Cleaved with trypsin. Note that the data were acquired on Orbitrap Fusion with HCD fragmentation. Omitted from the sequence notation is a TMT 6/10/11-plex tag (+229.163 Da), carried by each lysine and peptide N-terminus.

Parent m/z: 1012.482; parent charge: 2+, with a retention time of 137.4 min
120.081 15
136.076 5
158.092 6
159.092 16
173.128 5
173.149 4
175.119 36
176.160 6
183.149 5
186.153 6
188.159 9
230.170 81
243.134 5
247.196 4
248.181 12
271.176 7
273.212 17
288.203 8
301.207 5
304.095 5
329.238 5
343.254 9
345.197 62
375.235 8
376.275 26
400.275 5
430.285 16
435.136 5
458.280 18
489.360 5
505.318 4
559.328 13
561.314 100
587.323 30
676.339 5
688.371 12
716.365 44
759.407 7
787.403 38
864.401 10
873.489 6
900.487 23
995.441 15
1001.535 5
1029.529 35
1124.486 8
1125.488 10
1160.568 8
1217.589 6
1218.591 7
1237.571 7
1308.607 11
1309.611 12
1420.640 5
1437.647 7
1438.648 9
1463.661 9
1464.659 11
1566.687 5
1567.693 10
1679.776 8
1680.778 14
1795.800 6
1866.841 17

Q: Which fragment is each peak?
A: 175.119 = y1 +R | 288.203 = y2 +L | 375.235 = y3 +S | 561.314 = y4 +W | 676.339 = y5 +D | 864.401 = y7 +GM | 995.441 = y8 +M | 1124.486 = y9 +E | 1237.571 = y10 +L | 1308.607 = y11 +A | 1437.647 = y12 +E | 1566.687 = y13 +E | 1679.776 = y14 +L | 345.197 = b1 +D | 458.280 = b2 +L | 587.323 = b3 +E | 716.365 = b4 +E | 787.403 = b5 +A | 900.487 = b6 +L | 1029.529 = b7 +E | 1160.568 = b8 +M | 1217.589 = b9 +G | 1463.661 = b11 +MD | 158.092 = y1-NH3 | 271.176 = y2-NH3 | 430.285 = a2 | 559.328 = a3 | 688.371 = a4 | 759.407 = a5 | 1001.535 = a7 | 243.134 = LE internal | 304.095 = GMD internal | 435.136 = MGMD internal | 159.092 = Imm-W | 230.170 = tag ion | 1125.488 = y9 iso1 | 1218.591 = b9 iso1 | 1309.611 = y11 iso1 | 1438.648 = y12 iso1 | 1464.659 = b11 iso1 | 1680.778 = y14 iso1

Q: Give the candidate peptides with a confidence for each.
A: DLEEALEMGMDWSLR
Posterior probability: 0.90
Runners-up: none close